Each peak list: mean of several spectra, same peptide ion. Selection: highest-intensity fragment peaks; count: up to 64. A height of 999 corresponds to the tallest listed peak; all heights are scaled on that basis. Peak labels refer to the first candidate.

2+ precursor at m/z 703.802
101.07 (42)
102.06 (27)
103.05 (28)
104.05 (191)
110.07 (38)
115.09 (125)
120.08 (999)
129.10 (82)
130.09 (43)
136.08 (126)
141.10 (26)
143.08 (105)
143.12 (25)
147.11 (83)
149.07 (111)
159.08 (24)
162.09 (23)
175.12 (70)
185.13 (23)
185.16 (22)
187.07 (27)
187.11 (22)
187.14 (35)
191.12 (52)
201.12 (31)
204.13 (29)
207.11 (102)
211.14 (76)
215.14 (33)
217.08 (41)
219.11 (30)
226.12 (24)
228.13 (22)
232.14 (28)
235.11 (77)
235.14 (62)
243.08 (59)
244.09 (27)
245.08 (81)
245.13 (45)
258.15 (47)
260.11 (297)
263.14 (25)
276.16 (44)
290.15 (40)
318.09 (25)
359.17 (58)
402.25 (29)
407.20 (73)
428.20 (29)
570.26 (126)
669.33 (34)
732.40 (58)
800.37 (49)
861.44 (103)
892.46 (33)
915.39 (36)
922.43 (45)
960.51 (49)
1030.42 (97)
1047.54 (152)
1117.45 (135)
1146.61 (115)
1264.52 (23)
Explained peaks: y1 +K = 147.11, y2 +E = 276.16, y3 +M = 407.20, y4 +Y = 570.26, y5 +V = 669.33, y6 +M = 800.37, y7 +D = 915.39, y8 +N[Deamidated] = 1030.42, y9 +S = 1117.45, y10 +F = 1264.52, b2 +AA = 143.08, b3 +F = 290.15, y1-H2O = 129.10, y1-NH3 = 130.09, y2-H2O = 258.15, b4-H2O = 359.17, a2 = 115.09, int. AF-CO = 191.12, int. FS-CO = 207.11, int. AF = 219.11, int. FS = 235.11, int. VY-CO = 235.14, int. VY = 263.14, int. SN[Deamidated]D = 318.09, E immonium = 102.06, M immonium = 104.05, F immonium = 120.08, Y immonium = 136.08
First choice: AAFSN[Deamidated]DMVYMEK, 99%
Elemental formula: C61H91N13O21S2
Calculated monoisotopic mass: 1405.5894 Da
Intensity explained: 60%
From protein: Biotin carboxylase (accC, P24182)
Taxon: Escherichia coli
Order taken from the database: none

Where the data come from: The sample under study is from Escherichia coli. Method used for fragmentation: HCD.